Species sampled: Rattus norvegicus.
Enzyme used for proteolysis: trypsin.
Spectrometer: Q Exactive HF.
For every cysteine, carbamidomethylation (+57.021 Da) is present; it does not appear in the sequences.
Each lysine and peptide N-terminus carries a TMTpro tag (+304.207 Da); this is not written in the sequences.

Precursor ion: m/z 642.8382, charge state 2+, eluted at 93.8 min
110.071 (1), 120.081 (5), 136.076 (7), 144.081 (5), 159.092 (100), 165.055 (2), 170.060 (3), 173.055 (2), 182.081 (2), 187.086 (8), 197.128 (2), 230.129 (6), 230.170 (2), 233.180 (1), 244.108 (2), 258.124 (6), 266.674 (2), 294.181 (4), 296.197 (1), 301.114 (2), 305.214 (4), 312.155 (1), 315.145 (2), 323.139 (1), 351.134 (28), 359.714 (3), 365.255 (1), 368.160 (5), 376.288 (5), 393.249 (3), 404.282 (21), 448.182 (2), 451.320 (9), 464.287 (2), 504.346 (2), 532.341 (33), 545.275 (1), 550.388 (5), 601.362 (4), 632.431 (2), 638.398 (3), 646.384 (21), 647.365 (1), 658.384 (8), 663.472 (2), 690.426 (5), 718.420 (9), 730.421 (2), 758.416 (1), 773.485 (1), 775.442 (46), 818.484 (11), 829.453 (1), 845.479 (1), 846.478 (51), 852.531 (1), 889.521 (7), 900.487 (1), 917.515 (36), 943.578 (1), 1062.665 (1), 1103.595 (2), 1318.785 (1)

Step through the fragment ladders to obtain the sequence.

Precursor record: m/z 642.8382 | charge 2+ | neutral mass 1283.662 Da.

b-ion series, N-terminus onward, starting at 1.007 (a proton):
b1 404.282: +403.275 = V with the terminal +304.21
b2 532.341: +128.059 = Q
b3 718.420: +186.079 = W
b4 775.442: +57.022 = G
b5 846.478: +71.036 = A
b6 917.515: +71.037 = A
b7 1103.595: +186.080 = W
Delta mass, final b ion to full peptide (MH+ minus water): 163.06 = Y

The matching peptide is VQWGAAWY; 1283.662 Da is its calculated mass.

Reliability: 99%
Fragment ions:
- 159.092: immonium W
- 846.478: b5
- 775.442: b4
- 917.515: b6
- 532.341: b2
- 404.282: b1
- 818.484: a5
- 718.420: b3
- 889.521: a6
- 136.076: immonium Y
- 258.124: AW internal
- 230.129: AW-CO internal
- 376.288: a1
- 368.160: y2
- 690.426: a3
- 305.214: tag ion
- 182.081: y1
- 1103.595: b7
- 315.145: QW internal
- 244.108: WG internal
- 504.346: a2
- 758.416: b4-NH3
- 829.453: b5-NH3
- 900.487: b6-NH3